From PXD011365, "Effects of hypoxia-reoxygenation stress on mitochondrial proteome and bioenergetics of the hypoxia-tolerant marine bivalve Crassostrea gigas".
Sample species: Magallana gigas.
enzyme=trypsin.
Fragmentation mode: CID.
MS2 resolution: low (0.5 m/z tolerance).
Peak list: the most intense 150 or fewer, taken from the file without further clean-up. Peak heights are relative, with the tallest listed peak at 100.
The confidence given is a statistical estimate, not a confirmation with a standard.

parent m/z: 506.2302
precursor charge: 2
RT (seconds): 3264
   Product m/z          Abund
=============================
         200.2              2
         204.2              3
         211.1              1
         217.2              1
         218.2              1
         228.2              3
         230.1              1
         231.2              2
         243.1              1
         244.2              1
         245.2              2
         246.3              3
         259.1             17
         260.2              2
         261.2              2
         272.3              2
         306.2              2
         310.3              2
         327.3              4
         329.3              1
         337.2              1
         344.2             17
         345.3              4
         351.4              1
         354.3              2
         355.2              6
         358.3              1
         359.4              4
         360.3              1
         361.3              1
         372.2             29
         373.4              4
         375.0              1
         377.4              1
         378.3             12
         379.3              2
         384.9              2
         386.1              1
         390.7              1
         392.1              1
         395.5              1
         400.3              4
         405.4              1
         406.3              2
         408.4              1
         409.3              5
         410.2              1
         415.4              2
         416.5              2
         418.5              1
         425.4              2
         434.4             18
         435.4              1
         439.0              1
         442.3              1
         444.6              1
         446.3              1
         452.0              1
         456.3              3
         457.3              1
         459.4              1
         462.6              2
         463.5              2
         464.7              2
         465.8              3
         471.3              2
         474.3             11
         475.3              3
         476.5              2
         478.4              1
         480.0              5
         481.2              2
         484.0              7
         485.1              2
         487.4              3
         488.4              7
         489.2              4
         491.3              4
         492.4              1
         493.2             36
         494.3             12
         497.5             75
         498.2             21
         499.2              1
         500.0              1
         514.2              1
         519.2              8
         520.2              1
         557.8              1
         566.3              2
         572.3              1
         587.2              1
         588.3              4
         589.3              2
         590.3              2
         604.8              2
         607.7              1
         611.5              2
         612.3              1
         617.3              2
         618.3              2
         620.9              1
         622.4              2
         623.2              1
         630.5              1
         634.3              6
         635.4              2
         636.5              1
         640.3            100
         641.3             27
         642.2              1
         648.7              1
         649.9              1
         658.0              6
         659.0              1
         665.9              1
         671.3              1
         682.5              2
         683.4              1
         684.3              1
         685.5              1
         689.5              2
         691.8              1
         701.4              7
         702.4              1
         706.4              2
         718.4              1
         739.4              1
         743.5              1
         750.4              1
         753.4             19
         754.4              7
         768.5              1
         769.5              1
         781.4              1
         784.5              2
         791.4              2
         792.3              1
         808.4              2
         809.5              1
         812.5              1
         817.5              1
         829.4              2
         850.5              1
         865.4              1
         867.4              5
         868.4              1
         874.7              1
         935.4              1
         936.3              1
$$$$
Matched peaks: [(204.2, "y2"), (231.2, "a3"), (259.1, "b3"), (344.2, "a4"), (355.2, "b4-NH3"), (372.2, "b4"), (373.4, "b4 M+1"), (378.3, "y3"), (379.3, "y3 M+1"), (434.4, "y7 2+"), (491.3, "a5"), (493.2, "y4"), (494.3, "y4 M+1"), (497.5, "parent-H2O 2+"), (498.2, "parent-NH3 2+"), (519.2, "b5"), (520.2, "b5 M+1"), (617.3, "b6-NH3"), (622.4, "y5-H2O"), (623.2, "y5-H2O M+1"), (634.3, "b6"), (635.4, "b6 M+1"), (640.3, "y5"), (641.3, "y5 M+1"), (753.4, "y6"), (754.4, "y6 M+1"), (867.4, "y7"), (868.4, "y7 M+1")]
What it could be:
#1 SGNLFDC(+71.04)GK (prob. 90%)
Chemical formula: C42H66N12O15S
Theoretical neutral mass: 1010.4491 Da
Bonds covered: 6 of 8
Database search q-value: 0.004
Neutral mass: 1010.446 Da
Residues the ladder does not order: S1-G2, G8-K9